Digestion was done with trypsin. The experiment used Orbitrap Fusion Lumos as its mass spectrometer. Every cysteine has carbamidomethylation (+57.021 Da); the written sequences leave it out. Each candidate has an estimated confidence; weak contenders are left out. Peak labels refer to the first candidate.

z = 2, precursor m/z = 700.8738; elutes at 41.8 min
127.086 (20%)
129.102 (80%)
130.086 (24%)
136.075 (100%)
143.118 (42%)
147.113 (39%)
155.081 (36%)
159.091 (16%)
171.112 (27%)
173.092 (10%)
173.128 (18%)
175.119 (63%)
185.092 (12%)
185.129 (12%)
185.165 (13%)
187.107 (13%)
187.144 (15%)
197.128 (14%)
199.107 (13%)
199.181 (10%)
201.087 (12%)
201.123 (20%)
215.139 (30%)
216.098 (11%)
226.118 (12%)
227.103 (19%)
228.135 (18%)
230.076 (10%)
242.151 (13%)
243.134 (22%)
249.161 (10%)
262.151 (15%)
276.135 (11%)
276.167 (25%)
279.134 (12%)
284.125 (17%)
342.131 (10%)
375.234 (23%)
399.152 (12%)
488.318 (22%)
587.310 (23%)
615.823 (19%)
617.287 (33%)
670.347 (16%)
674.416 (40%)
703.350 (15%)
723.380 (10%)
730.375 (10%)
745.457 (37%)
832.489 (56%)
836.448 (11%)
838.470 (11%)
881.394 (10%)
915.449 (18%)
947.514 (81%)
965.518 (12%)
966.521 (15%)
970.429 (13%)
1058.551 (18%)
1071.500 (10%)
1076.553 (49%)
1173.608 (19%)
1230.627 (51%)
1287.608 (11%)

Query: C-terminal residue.
R (arginine).

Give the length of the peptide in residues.
Number of residues: 14.

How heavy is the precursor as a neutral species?
1399.733 Da; that is (m/z − 1.00728) times 2.

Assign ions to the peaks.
[(175.119, "y1 +R"), (262.151, "y2 +S"), (375.234, "y3 +L"), (488.318, "y4 +I"), (674.416, "y6 +SV"), (745.457, "y7 +A"), (832.489, "y8 +S"), (947.514, "y9 +D"), (1076.553, "y10 +E"), (1173.608, "y11 +P"), (587.310, "y11 2+"), (1230.627, "y12 +G"), (615.823, "y12 2+"), (171.112, "b2 +AV"), (228.135, "b3 +G"), (1058.551, "y10-H2O"), (143.118, "a2"), (127.086, "GP-CO internal"), (155.081, "GP internal"), (173.128, "LS-CO internal"), (187.107, "SV internal"), (199.107, "PE-CO internal"), (201.123, "LS internal"), (227.103, "PE internal"), (284.125, "GPE internal"), (342.131, "PED internal"), (399.152, "GPED internal")]

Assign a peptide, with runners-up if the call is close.
AVGPEDSASVILSR
Conf.: 0.99

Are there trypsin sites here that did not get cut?
Missed sites: 0.

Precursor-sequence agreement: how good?
Theory gives m/z 700.8726; the error is then +1.7 ppm.

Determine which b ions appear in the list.
b2 and b3.

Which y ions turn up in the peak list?
y1, y2, y3, y4, y6, y7, y8, y9, y10, y11 and y12.